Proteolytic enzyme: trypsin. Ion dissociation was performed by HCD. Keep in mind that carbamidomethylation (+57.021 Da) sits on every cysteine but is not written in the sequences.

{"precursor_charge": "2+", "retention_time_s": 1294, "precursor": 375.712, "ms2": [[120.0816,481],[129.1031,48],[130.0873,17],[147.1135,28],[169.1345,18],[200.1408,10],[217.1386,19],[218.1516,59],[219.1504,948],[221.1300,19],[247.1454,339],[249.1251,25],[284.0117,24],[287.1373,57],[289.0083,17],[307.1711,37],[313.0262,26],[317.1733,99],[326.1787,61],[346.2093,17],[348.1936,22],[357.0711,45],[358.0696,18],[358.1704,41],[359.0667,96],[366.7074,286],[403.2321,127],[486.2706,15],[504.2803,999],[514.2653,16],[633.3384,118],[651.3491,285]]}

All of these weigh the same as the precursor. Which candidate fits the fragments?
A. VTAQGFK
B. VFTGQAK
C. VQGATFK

Best fit: B
b and y ions that find a matching peak: 3 for A, 9 for B and 3 for C.

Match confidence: 99%
Annotated peaks: 120.0816 imm F | 129.1031 y(1)-H2O | 130.0873 y(1)-NH3 | 147.1135 y(1) | 200.1408 y(2)-H2O | 218.1516 y(2) | 219.1504 a(2) | 221.1300 internal-FT-CO | 247.1454 b(2) | 249.1251 internal-FT | 287.1373 internal-TGQ | 317.1733 y(6)-H2O(2+) | 326.1787 y(6)(2+) | 346.2093 y(3) | 348.1936 b(3) | 366.7074 p-H2O(2+) | 403.2321 y(4) | 486.2706 y(5)-H2O | 504.2803 y(5) | 633.3384 y(6)-H2O | 651.3491 y(6)